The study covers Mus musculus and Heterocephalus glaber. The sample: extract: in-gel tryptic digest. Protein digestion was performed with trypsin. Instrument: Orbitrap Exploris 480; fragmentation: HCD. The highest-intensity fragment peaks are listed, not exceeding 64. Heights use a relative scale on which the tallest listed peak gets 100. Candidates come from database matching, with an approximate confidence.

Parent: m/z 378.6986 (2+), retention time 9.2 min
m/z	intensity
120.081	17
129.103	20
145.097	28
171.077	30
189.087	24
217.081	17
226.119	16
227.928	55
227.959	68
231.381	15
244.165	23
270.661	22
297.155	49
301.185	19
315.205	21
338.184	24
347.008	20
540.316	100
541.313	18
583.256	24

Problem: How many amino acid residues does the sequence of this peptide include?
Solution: 7 residues in total.

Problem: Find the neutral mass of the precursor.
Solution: Result 755.383 Da; calc: (m/z − 1.00728) × 2.

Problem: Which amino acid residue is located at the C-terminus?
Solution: Lysine, i.e. K.

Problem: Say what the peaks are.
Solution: 244.165 y2 | 315.205 y3 | 540.316 y5 | 270.661 y5(2+) | 217.081 b2 | 129.103 y1-18 | 189.087 a2 | 297.155 internal PQA

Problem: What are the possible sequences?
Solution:
* TDPQAPK, 0.85
* anything else, 0.15

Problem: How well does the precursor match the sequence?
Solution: The calculated m/z is 378.6980, so the error is +1.7 ppm.

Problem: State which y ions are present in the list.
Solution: y2, y3 and y5.

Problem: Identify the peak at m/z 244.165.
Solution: The identity of the m/z 244.165 peak is y2: the last 2 residues (PK), charge 1+.